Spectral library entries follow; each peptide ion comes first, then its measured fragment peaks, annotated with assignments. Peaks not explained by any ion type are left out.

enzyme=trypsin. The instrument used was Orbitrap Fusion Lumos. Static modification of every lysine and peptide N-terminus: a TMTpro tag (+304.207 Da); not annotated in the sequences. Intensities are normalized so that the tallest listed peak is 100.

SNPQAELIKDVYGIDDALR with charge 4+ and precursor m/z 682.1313
175.12 21 y_1+
359.24 36 y_3+
474.27 22 y_4+
506.29 100 b_2+
702.38 23 y_6+
731.40 24 b_4+
759.40 32 y_7+
784.94 44 y_11++
922.46 64 y_8+
931.48 27 b_6+
998.07 38 y_15++
Estimated confidence: 0.99

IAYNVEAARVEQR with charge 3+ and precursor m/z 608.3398
175.12 61 y_1+
303.18 100 y_2+
415.23 38 y_7++
418.30 44 b_1+
489.33 97 b_2+
531.29 25 y_4+
652.40 28 b_3+
760.92 44 b_11++
766.44 66 b_4+
812.44 40 y_7-NH3+
941.48 53 y_8-NH3+
1317.65 20 y_11-NH3+
1388.70 34 y_12-NH3+
Estimated confidence: 0.99

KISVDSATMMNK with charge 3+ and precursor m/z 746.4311
305.21 50 whole tag
451.32 70 y_1+
469.32 33 b_3++
548.34 46 y_2-NH3+
565.36 87 y_2+
576.37 100 b_5++
619.88 27 b_6++
620.38 30 b_6++ M+1
655.40 55 b_7++
696.40 66 y_3+
696.92 46 b_8-H2O++
697.42 46 b_8-NH3++
705.93 69 b_8++
827.44 37 y_4+
928.49 33 y_5+
1086.56 27 y_7+
Estimated confidence: 0.99

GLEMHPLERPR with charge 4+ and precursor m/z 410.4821
110.07 35 Imm-H
175.12 5 y_1+
241.11 3 MH-CO internal
269.11 11 MH internal
272.17 7 y_2+
302.17 6 y_7+++
305.21 5 whole tag
335.70 4 y_5++
362.24 35 b_1+
375.72 10 y_6-NH3++
380.14 4 EMH-H2O internal
384.23 100 y_6++
398.15 4 EMH internal
428.27 3 y_3+
443.75 4 y_7-H2O++
447.33 10 a_2+
452.76 16 y_7++
475.32 25 b_2+
496.29 4 PLER internal
518.28 11 y_8++
540.29 6 y_4-NH3+
557.32 4 y_4+
573.79 7 y_9-H2O++
576.37 6 a_3+
582.80 12 y_9++
604.36 33 b_3+
639.34 4 y_10++
653.37 9 y_5-NH3+
670.40 6 y_5+
735.40 13 b_4+
750.42 16 y_6-NH3+
767.45 20 y_6+
Estimated confidence: 0.99

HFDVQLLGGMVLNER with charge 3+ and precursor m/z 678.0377
110.07 40 Imm-H
305.21 23 whole tag
352.69 100 b_3++
402.22 44 b_4++
442.27 26 b_1+
466.25 86 b_5++
704.37 38 b_3+
803.44 27 b_4+
818.42 22 y_7+
875.44 88 y_8+
988.52 32 y_9+
1101.60 16 y_10+
Estimated confidence: 0.99